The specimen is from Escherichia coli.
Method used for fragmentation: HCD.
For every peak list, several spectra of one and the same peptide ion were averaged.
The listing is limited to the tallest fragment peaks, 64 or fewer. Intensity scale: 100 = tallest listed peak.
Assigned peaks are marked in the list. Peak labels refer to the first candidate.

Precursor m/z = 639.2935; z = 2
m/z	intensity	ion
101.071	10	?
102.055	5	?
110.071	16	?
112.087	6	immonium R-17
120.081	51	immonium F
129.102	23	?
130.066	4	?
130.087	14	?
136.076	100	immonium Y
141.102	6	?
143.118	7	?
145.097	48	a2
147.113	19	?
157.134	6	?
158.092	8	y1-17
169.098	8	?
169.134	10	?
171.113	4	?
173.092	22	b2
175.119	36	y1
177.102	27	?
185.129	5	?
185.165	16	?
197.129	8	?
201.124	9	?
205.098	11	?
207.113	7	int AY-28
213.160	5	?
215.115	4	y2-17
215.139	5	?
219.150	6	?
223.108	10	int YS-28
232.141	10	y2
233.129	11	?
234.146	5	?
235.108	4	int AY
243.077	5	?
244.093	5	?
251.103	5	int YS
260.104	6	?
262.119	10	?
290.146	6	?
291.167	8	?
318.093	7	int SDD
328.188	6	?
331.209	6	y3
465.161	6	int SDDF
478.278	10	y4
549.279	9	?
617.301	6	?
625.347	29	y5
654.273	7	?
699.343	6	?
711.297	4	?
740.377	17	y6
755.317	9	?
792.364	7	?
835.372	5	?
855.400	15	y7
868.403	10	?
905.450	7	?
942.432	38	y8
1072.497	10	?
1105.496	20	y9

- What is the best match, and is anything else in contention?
  TAYSDDFFVGR
Match confidence: high
Close rivals: n/a

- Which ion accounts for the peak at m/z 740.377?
  It is y6 at m/z 740.377: the last 6 residues (DFFVGR), charge 1+.